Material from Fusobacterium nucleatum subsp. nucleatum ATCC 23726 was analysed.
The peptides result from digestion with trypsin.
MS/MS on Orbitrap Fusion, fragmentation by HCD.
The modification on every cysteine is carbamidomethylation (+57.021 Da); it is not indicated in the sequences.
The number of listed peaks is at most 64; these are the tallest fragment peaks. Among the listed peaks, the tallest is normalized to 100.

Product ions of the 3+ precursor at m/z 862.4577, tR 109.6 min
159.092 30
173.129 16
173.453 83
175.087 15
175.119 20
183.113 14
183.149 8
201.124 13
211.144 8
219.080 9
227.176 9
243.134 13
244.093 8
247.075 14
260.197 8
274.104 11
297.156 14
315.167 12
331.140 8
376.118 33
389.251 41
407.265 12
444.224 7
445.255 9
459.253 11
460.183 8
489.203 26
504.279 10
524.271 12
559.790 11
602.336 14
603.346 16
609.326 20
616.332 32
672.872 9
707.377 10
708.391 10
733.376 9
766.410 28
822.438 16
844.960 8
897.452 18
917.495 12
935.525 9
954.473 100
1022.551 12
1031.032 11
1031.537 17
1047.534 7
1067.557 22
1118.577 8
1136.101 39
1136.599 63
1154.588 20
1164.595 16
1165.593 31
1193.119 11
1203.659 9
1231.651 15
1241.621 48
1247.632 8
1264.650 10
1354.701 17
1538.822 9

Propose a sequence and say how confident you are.
- VTNPIGHRGDALISSLGMYVDTLR [high]

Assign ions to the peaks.
173.129 = a2, 175.119 = y1, 183.113 = b2-18, 183.149 = int PI-28, 201.124 = b2, 211.144 = int PI, 227.176 = int LI, 244.093 = int GDA, 297.156 = b3-18, 315.167 = b3, 389.251 = y3, 504.279 = y4, 524.271 = b10(2+), 559.790 = b11(2+), 603.346 = y5, 616.332 = b12(2+), 672.872 = b13(2+), 766.410 = y6, 844.960 = b17(2+), 897.452 = y7, 954.473 = y8, 1031.032 = y19(2+), 1031.537 = y19(2+) iso1, 1047.534 = b10, 1067.557 = y9, 1118.577 = b11, 1136.101 = y21(2+), 1136.599 = y21(2+) iso1, 1154.588 = y10, 1193.119 = y22(2+), 1203.659 = a12, 1231.651 = b12, 1241.621 = y11, 1354.701 = y12, 1538.822 = y14

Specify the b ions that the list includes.
b2, b3, b10, b11, b12, b13 and b17.

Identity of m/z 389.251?
The peak at m/z 389.251 is assigned to y3, which represents the last 3 residues (TLR), charge 1+.

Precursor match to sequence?
The computed m/z is 862.4550; the error is therefore +3.1 ppm.

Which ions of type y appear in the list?
y1, y3, y4, y5, y6, y7, y8, y9, y10, y11, y12, y14, y19, y21 and y22.